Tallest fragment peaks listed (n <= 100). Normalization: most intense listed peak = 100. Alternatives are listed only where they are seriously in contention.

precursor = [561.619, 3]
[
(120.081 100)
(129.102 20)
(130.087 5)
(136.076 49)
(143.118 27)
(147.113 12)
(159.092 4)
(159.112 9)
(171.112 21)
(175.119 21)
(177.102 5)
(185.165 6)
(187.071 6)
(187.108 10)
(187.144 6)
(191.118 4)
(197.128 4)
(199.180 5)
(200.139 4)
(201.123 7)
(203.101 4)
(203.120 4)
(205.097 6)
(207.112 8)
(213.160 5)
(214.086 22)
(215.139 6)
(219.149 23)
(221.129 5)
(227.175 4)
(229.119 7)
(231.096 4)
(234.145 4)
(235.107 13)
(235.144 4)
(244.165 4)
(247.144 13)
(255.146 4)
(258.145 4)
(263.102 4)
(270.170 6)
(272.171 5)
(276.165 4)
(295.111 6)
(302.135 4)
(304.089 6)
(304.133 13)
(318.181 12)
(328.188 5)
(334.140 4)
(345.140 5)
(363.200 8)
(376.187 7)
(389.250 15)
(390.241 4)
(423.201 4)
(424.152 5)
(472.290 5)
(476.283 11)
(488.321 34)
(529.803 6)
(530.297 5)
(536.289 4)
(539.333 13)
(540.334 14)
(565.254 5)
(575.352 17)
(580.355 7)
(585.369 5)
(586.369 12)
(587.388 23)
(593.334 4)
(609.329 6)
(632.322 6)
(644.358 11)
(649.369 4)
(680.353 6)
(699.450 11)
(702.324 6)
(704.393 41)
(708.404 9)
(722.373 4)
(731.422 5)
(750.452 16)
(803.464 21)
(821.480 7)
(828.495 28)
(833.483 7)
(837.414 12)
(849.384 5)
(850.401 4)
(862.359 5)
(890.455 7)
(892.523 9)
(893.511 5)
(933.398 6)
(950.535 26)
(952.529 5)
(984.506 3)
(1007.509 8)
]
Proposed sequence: TDQIM(ox)ADAAYVVLTR
Probability correct: 0.99
Formula: C72H119N19O25S; Monoisotopic mass: 1681.8345 Da; Explained intensity: 19%; Cleavages seen: 9 of 14; Measured neutral mass: 1681.835 Da
Peak identities:
175.119: y1
276.165: y2
389.250: y3
488.321: y4
587.388: y5
750.452: y6
821.480: y7
892.523: y8
345.140: b3
862.359: b8
933.398: b9
136.076: imm(Y)
Likely also present: AVFVEVLTSR/2 at m/z 560.82, with b2 171.112, b3 318.181, y3 363.200, y4 476.283, y5 575.352, y6 704.393, y7 803.464, y8 950.535

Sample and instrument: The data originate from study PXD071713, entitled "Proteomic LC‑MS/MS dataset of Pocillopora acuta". Source species: Pocillopora acuta. Recorded for this sample: material: whole larvae (pool of 10); time: stage 4 settler. Protein cleavage by trypsin. Fragment spectra were generated by HCD and measured on Q Exactive HF.